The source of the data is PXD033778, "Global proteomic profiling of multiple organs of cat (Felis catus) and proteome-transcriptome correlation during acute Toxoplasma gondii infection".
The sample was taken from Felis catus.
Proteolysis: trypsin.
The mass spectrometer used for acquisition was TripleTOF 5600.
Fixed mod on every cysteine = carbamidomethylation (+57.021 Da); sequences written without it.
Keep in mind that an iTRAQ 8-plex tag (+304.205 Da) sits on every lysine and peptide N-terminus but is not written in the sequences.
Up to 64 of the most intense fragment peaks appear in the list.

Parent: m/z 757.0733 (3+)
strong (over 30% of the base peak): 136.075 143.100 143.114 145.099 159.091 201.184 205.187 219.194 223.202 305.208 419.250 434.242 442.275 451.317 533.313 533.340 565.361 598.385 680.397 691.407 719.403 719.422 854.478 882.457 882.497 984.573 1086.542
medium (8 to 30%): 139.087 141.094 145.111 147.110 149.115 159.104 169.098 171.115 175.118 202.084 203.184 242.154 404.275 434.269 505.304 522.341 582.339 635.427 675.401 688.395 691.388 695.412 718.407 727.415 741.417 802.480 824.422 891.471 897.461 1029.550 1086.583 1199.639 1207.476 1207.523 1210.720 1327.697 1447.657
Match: EVWYFGLQYVDNK
Probability correct: 99%
Other candidates: nothing close
Precursor mass error: -2.6 ppm
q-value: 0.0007
Protein match: FERM domain-containing protein (EZR, A0ABI7YAY9)
Measured neutral mass: 2268.198 Da
Residues whose order the peaks leave open: E1-V2, Y9-V10
Ion assignments:
136.075 imm Y
159.091 imm W
451.317 y1
533.313 b2
565.361 y2
680.397 y3
691.407 a3
719.403 b3
882.457 b4
1029.550 b5
1086.542 b6
1199.639 b7
1327.697 b8